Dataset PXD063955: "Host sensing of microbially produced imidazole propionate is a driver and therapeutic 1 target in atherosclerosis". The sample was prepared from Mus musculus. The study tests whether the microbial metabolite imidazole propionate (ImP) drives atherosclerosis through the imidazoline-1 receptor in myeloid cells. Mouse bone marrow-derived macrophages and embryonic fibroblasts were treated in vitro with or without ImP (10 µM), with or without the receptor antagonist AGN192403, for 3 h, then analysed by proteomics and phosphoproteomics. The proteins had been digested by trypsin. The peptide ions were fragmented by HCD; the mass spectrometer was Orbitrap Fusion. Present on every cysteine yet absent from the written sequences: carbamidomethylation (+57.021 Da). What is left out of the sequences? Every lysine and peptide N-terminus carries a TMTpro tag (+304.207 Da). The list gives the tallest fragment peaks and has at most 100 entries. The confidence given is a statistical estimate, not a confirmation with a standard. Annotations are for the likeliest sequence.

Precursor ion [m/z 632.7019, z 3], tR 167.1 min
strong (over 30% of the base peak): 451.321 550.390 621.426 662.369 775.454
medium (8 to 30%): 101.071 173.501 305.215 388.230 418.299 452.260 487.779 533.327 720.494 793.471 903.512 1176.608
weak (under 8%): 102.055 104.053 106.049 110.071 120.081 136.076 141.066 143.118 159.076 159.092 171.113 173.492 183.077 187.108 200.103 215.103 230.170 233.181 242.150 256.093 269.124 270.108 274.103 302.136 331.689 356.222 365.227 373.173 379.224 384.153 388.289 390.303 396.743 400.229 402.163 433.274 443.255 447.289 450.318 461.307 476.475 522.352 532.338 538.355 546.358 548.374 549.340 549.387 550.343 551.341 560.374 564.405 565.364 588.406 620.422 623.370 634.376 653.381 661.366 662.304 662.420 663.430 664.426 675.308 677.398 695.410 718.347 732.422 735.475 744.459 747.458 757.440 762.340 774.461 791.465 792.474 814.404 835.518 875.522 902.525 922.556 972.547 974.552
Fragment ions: 451.321 -> y1, 550.390 -> y2, 621.426 -> y3, 720.494 -> y4, 835.518 -> y5, 922.556 -> y6, 418.299 -> b1, 533.327 -> b2, 662.369 -> b3, 775.454 -> b4, 903.512 -> b5, 974.552 -> b6, 1176.608 -> b8, 757.440 -> b4-H2O, 390.303 -> a1, 634.376 -> a3, 747.458 -> a4, 875.522 -> a5, 141.066 -> AS-H2O internal, 143.118 -> VA-CO internal, 159.076 -> AS internal, 171.113 -> VA internal, 187.108 -> DV-CO internal, 200.103 -> QA internal, 215.103 -> DV internal, 242.150 -> LQ internal, 256.093 -> ASD-H2O internal, 274.103 -> ASD internal, 302.136 -> SDV internal, 373.173 -> ASDV internal, 402.163 -> QASD internal, 101.071 -> imm. Q, 102.055 -> imm. E, 305.215 -> tag ion
Rank 1: LDELQASDVAVK
Est. probability: 99%
Lower-ranked matches: none
Modified residues: only the fixed ones | Elemental formula: C71[13C]14H144N16[15N]4O27 | Error: -1.2 ppm | Matched intensity: 62% | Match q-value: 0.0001 | Protein: Nucleoprotein TPR (Tpr, F6ZDS4) | Position in protein: 240-251 | Observed mass: 1895.084 Da